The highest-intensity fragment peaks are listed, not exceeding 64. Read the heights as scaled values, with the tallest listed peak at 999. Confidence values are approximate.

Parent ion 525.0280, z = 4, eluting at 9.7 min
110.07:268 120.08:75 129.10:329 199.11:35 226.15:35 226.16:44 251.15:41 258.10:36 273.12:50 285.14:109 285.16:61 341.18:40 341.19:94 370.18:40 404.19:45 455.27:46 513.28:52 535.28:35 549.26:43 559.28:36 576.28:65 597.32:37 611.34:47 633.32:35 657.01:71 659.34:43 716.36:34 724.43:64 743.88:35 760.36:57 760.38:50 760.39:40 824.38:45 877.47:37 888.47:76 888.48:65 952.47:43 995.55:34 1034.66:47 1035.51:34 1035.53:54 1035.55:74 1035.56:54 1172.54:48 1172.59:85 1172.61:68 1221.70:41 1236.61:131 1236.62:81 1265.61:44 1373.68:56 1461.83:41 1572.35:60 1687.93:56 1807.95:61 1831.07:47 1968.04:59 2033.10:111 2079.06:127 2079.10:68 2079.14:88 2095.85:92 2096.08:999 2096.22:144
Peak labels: 576.28 [y4], 824.38 [y6 +TM(ox)], 952.47 [y7 +K], 1236.61 [y9 +HF], 1373.68 [y10 +H], 743.88 [y11^2+ +I], 657.01 [y16^3+], 226.15 [b2 +KP], 611.34 [b6], 724.43 [b7 +I], 559.28 [y4-NH3], 659.34 [y5-CH4SO], 760.38 [y6-CH4SO], 404.19 [y6-NH3^2+], 888.47 [y7-CH4SO], 1035.55 [y8-CH4SO], 1172.61 [y9-CH4SO], 877.47 [y14-NH3^2+], 1807.95 [y15-CH4SO]
Best match: KPTNGIIHHFKTM(ox)HRYT
Estimated confidence: probable, 90%
Mass error: +4.3 ppm
Matched intensity: 21%
Backbone bonds with an ion: 8 of 16
Organism: Homo sapiens
Precursor neutral mass: 2096.083 Da

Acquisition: Origin (species): Homo sapiens. Experimental condition: run type: fraction series; strain: IHW09100; material: HLA-homozygous B lymphoblastoid cells; medium: RPMI with 15% fetal bovine serum and sodium pyruvate; extract: HLA-DQ-bound peptides (SPVL3 antibody affinity eluate); fraction: RP-HPLC fraction 19. Undigested sample; no protease applied. Source instrument: TripleTOF 5600.